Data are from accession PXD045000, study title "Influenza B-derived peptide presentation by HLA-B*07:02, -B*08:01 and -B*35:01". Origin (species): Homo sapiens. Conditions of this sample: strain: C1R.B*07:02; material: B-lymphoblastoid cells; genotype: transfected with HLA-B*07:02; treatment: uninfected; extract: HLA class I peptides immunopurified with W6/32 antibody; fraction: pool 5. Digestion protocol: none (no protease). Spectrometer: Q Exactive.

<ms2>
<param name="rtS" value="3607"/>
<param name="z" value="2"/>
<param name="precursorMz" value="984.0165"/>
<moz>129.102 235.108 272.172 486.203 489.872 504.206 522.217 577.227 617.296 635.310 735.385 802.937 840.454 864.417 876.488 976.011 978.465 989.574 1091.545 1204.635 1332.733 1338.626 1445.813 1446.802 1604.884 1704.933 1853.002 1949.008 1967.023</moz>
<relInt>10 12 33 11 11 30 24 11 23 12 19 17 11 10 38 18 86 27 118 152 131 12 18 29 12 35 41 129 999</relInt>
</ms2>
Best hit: DFTGTIKLLNENSYVPR (0.99)
Modifications: none
Calculated monoisotopic mass: 1966.0160 Da
Mass error: +1.2 ppm
Intensity explained: 85%
Cleavages seen: 9 of 16
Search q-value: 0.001
Taxon: Homo sapiens
Peak identities: p = 1967.023, y10 = 1204.635, y11 = 1332.733, y9 = 1091.545, y8 = 978.465, b8 = 876.488, y15 = 1704.933, y2 = 272.172, b5-H2O = 504.206, b9 = 989.574, b5 = 522.217, b6-H2O = 617.296, y6 = 735.385, y12 = 1445.813, a2 = 235.108, b6 = 635.310, y7 = 864.417